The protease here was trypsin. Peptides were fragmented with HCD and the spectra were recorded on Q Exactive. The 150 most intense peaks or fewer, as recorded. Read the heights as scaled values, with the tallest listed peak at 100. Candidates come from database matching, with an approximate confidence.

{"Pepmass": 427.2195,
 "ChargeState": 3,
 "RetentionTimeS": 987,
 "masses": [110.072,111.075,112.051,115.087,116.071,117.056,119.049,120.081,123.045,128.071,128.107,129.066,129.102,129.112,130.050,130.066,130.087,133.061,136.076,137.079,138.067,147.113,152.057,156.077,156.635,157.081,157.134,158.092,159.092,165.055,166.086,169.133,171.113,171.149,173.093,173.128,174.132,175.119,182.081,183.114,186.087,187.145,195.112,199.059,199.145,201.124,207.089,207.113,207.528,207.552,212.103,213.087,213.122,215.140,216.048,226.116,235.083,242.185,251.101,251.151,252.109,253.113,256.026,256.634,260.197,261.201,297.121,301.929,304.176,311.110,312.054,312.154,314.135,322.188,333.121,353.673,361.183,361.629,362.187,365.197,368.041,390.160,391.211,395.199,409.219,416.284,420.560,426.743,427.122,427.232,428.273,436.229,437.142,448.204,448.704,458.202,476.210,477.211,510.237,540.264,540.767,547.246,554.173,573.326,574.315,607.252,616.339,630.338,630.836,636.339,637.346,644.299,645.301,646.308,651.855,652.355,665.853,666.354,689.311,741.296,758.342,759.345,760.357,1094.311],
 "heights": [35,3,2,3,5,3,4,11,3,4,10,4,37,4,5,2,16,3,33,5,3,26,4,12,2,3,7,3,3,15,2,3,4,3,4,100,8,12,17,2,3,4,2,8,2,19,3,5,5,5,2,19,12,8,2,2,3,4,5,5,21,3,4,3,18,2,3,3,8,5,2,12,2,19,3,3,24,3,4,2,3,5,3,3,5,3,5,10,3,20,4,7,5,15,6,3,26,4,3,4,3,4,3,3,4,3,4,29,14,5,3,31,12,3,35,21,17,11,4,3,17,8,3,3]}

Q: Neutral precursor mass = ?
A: 1278.637 Da, the result of (m/z minus 1.00728) times 3.

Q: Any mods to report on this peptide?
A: Yes, list deamidation on N9.

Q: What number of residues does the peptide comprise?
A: Peptide length = 12 residues.

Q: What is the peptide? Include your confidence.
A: SIAIHNPAN[Deamidated]GER
Chance of being right: 99%

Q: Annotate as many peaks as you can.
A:
mz,ion
110.072,imm(H)
111.075,imm(H) iso1
129.112,imm(R)
158.092,y1-NH3
173.128,a2
174.132,a2 iso1
175.119,y1
183.114,b2-H2O
201.124,b2
322.188,AIH internal
361.183,y3
362.187,y3 iso1
436.229,AIHN internal
448.204,y8++
448.704,y8++ iso1
458.202,y4-H2O
476.210,y4
477.211,y4 iso1
540.264,y10++
540.767,y10++ iso1
547.246,y5
636.339,b6
637.346,b6 iso1
644.299,y6
645.301,y6 iso1
646.308,y6 iso2
758.342,y7
759.345,y7 iso1

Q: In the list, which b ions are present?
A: b2 and b6.

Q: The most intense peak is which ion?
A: Identity of m/z 173.128: a2 - the first 2 residues (SI), charge 1+, minus CO.

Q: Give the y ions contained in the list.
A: y1, y3, y4, y5, y6, y7, y8 and y10.